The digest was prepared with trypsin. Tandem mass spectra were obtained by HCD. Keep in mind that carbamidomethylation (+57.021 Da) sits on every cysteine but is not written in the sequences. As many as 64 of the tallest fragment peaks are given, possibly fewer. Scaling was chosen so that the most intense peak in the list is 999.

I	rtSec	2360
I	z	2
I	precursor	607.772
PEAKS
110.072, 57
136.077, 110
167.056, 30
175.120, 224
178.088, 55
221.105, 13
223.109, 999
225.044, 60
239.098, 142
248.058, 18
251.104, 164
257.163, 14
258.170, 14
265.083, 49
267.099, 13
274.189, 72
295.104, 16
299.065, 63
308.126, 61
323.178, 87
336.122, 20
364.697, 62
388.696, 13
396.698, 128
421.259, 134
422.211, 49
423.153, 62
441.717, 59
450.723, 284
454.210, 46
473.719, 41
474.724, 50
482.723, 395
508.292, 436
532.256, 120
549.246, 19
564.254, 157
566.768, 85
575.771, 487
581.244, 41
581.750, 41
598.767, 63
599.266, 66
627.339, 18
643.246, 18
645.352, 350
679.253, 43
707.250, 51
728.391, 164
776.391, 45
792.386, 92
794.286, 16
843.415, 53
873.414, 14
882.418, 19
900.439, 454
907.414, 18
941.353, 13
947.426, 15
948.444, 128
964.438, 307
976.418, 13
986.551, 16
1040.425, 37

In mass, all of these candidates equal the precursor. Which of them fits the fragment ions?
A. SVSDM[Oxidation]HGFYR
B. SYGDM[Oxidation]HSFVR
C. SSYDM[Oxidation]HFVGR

SYGDM[Oxidation]HSFVR, option B.

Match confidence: near certain
Fragment assignments: 223.109 a(2); 575.771 prec-CH4SO^2; 900.439 y(8)-CH4SO; 508.292 y(4); 482.723 y(8)^2; 645.352 y(5); 964.438 y(8); 450.723 y(8)-CH4SO^2; 175.120 y(1); 728.391 y(6)-CH4SO; 251.104 b(2); 564.254 y(9)^2; 421.259 y(3); 396.698 y(6)^2; 532.256 y(9)-CH4SO^2; 136.077 immonium Y; 792.386 y(6); 323.178 y(5)^2; 274.189 y(2); 599.266 prec-H2O^2 isotope; 598.767 prec-H2O^2; 364.697 y(6)-CH4SO^2; 423.153 b(4); 308.126 b(3); 110.072 immonium H; 843.415 y(7)-CH4SO; 707.250 b(6); 422.211 y(7)-CH4SO^2; 454.210 y(7)^2; 679.253 a(6); 473.719 y(8)-H2O^2; 1040.425 b(9); 336.122 YGD internal; 907.414 y(7); 627.339 y(5)-H2O; 794.286 b(7); 257.163 y(2)-NH3; 941.353 b(8); 976.418 b(9)-CH4SO